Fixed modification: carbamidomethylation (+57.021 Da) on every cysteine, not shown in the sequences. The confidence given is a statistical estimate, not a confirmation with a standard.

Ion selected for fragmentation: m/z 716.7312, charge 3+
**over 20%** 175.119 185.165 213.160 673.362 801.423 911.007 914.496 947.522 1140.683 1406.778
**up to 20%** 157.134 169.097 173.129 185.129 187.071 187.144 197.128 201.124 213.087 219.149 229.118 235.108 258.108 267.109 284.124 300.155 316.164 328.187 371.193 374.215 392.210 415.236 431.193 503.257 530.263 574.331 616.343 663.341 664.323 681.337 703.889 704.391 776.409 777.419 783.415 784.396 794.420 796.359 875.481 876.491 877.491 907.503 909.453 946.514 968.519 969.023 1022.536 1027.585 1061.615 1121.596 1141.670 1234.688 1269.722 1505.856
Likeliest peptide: VLDPAFVHELLIQGLEQAR [secure]
Mods: none; Monoisotopic mass: 2147.1739 Da; Measured neutral mass: 2147.172 Da; Residues the ladder does not order: V1-L2, P4-F6, Q17-A18
Peak assignments:
m/z 175.119: y1
m/z 374.215: y3
m/z 503.257: y4
m/z 616.343: y5
m/z 673.362: y6
m/z 801.423: y7
m/z 914.496: y8
m/z 1027.585: y9
m/z 1140.683: y10
m/z 1269.722: y11
m/z 1406.778: y12
m/z 703.889: y12^2+
m/z 1505.856: y13
m/z 911.007: y16^2+
m/z 968.519: y17^2+
m/z 213.160: b2
m/z 328.187: b3
m/z 1121.596: b10
m/z 1234.688: b11
m/z 783.415: y7-H2O
m/z 784.396: y7-NH3
m/z 392.210: y7-H2O^2+
m/z 185.165: a2
m/z 169.097: int. PA
m/z 201.124: int. LD-CO
m/z 213.087: int. DP
m/z 229.118: int. LD
m/z 258.108: int. EQ
m/z 267.109: int. HE
m/z 284.124: int. DPA
m/z 300.155: int. GLE
m/z 316.164: int. PAF
m/z 371.193: int. LEQ
m/z 415.236: int. PAFV
m/z 431.193: int. DPAF
m/z 681.337: int. PAFVHE
m/z 704.391: y12^2+ isotope
m/z 969.023: y17^2+ isotope

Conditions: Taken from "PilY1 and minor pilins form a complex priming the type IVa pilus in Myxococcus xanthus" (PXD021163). In terms of species, the sample is from Myxococcus xanthus DK 1622. Sample conditions: strain: DK1622 derivative. The sample was digested using trypsin. The instrument in this experiment was Q Exactive.